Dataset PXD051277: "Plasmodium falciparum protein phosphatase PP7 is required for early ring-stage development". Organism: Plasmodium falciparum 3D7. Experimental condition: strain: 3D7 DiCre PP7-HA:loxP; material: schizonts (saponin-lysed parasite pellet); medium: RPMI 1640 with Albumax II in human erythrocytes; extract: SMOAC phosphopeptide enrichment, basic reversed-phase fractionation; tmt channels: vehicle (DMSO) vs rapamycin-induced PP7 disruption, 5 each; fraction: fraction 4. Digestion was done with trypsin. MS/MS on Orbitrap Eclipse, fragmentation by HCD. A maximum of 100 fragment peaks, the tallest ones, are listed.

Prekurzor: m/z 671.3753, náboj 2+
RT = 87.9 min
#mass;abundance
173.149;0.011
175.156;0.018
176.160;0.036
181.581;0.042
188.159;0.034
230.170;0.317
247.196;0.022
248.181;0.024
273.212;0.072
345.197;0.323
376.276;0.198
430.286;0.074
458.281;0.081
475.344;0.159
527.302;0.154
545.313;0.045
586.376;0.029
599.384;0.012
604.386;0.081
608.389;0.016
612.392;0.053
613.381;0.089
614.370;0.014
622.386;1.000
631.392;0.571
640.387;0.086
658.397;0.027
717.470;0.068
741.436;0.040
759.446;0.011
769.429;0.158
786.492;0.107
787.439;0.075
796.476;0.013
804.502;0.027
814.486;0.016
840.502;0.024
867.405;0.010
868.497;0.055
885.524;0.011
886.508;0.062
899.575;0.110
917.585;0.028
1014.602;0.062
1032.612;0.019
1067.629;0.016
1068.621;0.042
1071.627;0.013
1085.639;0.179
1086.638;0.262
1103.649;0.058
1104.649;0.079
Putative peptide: [TMT6plex]-DLS[Phospho]LEVK[TMT6plex]
Conf.: fairly high
Chemical formula: C51[13C]8H103N10[15N]2O20P
Calculated mass: 1340.7358 Da
Intensity explained: 59%
Bonds covered: 6 of 6
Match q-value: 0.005
Neutral mass: 1340.736 Da
Order not fixed by the main ion series: none
Peaks accounted for: 230.170 intact tag; 345.197 b1; 376.276 y1; 430.286 a2; 458.281 b2; 475.344 y2; 527.302 b3-H3PO4; 586.376 y3-H2O; 604.386 y3; 622.386 precursor-H3PO4++; 640.387 b4-H3PO4; 717.470 y4; 769.429 b5-H3PO4; 786.492 y5-H3PO4; 867.405 b5; 868.497 b6-H3PO4; 899.575 y6-H3PO4